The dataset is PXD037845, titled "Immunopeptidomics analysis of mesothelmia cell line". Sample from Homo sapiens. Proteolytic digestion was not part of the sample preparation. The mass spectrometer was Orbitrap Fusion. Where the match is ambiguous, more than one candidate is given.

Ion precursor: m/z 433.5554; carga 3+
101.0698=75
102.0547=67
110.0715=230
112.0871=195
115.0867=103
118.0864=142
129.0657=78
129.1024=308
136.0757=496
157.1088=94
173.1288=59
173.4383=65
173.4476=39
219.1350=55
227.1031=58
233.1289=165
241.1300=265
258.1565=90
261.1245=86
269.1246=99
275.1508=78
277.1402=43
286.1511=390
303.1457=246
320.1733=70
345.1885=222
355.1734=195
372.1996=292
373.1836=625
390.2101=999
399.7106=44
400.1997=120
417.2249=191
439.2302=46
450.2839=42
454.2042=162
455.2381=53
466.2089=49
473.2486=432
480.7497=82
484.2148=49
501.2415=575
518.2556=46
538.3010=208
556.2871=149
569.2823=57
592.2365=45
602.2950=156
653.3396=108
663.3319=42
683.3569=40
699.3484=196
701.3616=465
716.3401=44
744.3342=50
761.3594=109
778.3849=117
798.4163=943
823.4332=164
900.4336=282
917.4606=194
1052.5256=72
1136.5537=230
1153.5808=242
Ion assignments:
y1 +V: 118.0864
y2 +T: 219.1350
y4 +RY: 538.3010
y5 +Y: 701.3616
y6 +P: 798.4163
y6 2+: 399.7106
b2 +RE: 286.1511
b3 +S: 373.1836
b4 +Q: 501.2415
b6 +PY: 761.3594
b7 +R: 917.4606
y5-H2O: 683.3569
b2-NH3: 269.1246
b3-H2O: 355.1734
b4-NH3: 484.2148
b6-NH3: 744.3342
b7-NH3: 900.4336
a2: 258.1565
a3: 345.1885
a4: 473.2486
int. PY-CO: 233.1289
int. PY: 261.1245
int. YR: 320.1733
int. PYR: 417.2249
Q immonium: 101.0698
E immonium: 102.0547
R-NH3 immonium: 112.0871
Y immonium: 136.0757
Interpretation: RESQPYRYTV (secure)
Modified residues: none | Cleavages seen: 8 of 9 | Protein match: Integrin beta-4 (ITGB4, P16144) | Protein positions: 1289-1298 | Precursor neutral mass: 1297.644 Da | Order taken from the database: R1-E2